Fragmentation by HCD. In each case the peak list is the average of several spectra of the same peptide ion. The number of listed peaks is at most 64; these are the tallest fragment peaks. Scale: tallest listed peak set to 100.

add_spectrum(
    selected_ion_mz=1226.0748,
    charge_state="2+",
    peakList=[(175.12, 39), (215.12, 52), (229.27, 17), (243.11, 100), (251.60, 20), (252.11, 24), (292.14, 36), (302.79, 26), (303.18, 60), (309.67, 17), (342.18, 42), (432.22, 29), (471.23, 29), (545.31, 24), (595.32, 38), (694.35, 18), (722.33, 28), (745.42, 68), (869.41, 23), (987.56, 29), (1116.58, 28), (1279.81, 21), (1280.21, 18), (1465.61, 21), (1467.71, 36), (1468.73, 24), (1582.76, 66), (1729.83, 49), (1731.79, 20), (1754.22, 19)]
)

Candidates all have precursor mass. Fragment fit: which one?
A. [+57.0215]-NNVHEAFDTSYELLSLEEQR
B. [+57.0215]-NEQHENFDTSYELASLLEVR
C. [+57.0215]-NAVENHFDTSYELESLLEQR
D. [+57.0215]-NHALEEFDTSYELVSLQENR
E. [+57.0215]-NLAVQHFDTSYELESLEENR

Option C: [+57.0215]-NAVENHFDTSYELESLLEQR. The number of matched b and y ions is 10 for A, 1 for B, 15 for C, 1 for D and 2 for E.

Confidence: 99%
Marked peaks: {"175.12": "y1", "215.12": "a2", "243.11": "b2", "252.11": "int NH", "303.18": "y2", "342.18": "b3", "432.22": "y3", "471.23": "b4", "545.31": "y4", "722.33": "b6", "745.42": "y6", "869.41": "b7", "987.56": "y8", "1116.58": "y9", "1467.71": "y12", "1468.73": "y12 13C", "1582.76": "y13", "1729.83": "y14"}